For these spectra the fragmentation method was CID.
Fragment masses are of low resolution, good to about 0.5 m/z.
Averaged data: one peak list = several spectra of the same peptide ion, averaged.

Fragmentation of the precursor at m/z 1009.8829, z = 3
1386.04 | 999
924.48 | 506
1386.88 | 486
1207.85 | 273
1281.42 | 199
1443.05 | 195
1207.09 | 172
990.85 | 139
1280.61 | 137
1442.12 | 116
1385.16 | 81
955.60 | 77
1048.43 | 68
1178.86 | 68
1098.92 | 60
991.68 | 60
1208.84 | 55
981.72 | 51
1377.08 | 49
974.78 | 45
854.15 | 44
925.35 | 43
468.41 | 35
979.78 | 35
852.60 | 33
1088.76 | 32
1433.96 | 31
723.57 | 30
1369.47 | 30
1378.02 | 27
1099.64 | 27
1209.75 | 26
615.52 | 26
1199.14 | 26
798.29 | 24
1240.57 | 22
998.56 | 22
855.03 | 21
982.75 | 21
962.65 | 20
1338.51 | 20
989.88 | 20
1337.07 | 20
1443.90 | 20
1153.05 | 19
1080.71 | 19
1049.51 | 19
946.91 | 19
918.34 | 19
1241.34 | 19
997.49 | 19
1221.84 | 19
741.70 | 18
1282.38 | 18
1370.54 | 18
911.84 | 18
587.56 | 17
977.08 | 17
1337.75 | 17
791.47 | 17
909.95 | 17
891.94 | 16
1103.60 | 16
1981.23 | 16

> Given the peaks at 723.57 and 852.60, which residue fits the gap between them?
Measured gap 129.03 versus residue mass 129.04: a match to glutamate (E).

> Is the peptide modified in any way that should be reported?
Yes, report an iTRAQ 4-plex tag on the N-terminus, carbamidomethylation on C6, an iTRAQ 4-plex tag on K14, carbamidomethylation on C19, an iTRAQ 4-plex tag on K20 and an iTRAQ 4-plex tag on K21.

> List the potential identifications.
[iTRAQ4plex]-LPLFGC[Carbamidomethyl]TDSAQVLK[iTRAQ4plex]EVEEC[Carbamidomethyl]K[iTRAQ4plex]K[iTRAQ4plex] 99%

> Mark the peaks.
468.41	b3
615.52	b4
723.57	y3
798.29	y9 2+
852.60	y4
924.48	y20 3+
974.78	b15 2+
981.72	y5
982.75	y5 isotope
990.85	y13 2+
1088.76	b17 2+
1098.92	y15 2+
1178.86	y16 2+
1207.09	y17 2+
1280.61	y18 2+
1369.47	b20 2+
1386.04	y20 2+
1433.96	b12

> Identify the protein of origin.
Ribulose bisphosphate carboxylase small subunit 2B, chloroplastic (RBCS-2B, P10797), residues 127 to 147 (shared; other genes: 3).

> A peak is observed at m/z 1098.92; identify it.
Assignment for m/z 1098.92: y15 2+, i.e. the last 15 residues (TDSAQVLKEVEECKK), charge 2+.